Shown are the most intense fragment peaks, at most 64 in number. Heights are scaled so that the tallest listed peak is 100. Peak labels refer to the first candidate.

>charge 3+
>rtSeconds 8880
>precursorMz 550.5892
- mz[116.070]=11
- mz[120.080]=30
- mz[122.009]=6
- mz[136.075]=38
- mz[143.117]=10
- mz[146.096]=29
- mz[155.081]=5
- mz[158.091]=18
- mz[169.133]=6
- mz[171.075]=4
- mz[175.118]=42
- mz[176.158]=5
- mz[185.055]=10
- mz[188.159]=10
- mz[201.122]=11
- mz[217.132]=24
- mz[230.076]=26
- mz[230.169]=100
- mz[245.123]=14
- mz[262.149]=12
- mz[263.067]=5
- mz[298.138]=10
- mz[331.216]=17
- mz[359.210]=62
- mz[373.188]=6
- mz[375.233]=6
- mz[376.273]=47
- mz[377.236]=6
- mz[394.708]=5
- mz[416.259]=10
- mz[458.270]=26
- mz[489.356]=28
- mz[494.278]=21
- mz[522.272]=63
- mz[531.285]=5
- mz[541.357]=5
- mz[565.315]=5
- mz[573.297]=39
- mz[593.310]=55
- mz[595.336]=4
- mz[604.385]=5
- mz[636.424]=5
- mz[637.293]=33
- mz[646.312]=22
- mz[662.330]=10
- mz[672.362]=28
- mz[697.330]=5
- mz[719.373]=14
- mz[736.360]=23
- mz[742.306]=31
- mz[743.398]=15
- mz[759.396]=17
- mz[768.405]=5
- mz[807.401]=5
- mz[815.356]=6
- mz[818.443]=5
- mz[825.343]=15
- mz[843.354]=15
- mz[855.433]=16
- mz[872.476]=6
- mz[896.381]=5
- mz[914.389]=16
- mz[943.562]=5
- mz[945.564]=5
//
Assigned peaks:
175.118  y1
262.149  y2
375.233  y3
637.293  y5
736.360  y6
807.401  y7
359.210  b1
522.272  b2
593.310  b3
742.306  b4
843.354  b5
914.389  b6
158.091  y1-17
245.123  y2-17
458.270  y4-64
573.297  y5-64
672.362  y6-64
743.398  y7-64
825.343  b5-18
896.381  b6-18
331.216  a1
494.278  a2
565.315  a3
815.356  a5
201.122  int(IS)
263.067  int(DM(+15.99))
136.075  immonium Y
230.169  tag ion
Sequence: (+229.16)-EYAC(+45.99)TAVDM(+15.99)ISR - firm, 99%
Modified residues: a TMT 6/10/11-plex tag on the N-terminus, methylthio (MMTS) blocking on C4 and oxidation on M9
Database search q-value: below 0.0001
Residues whose order the peaks leave open: D8-M9

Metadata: Organisms in this study: Mus musculus and Rattus norvegicus. Digest: trypsin. Instrument of acquisition: Q Exactive HF.